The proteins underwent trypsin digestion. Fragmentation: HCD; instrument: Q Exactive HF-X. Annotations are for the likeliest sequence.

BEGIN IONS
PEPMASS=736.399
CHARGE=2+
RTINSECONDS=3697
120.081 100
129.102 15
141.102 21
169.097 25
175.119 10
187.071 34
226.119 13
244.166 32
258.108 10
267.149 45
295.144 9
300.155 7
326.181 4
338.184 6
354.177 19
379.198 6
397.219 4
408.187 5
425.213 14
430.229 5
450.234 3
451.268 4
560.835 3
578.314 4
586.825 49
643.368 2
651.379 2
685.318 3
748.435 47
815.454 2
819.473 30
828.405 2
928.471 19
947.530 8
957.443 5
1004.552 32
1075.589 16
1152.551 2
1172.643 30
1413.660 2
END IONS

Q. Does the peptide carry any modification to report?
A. Modifications to report: none.

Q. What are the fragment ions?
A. 175.119 = y1, 338.184 = y2, 451.268 = y3, 651.379 = y5, 748.435 = y6, 819.473 = y7, 947.530 = y8, 1004.552 = y9, 1075.589 = y10, 1172.643 = y11, 586.825 = y11++, 643.368 = y12++, 187.071 = b2, 300.155 = b3, 578.314 = y11-NH3++, 379.198 = b4-H2O, 450.234 = b5-H2O, 141.102 = internal PA-CO, 169.097 = internal PA, 226.119 = internal PAG, 354.177 = internal PAGQ, 425.213 = internal PAGQA

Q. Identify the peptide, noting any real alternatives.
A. EGLPAGQAPSLLYR (0.99)

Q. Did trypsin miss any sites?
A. No, none.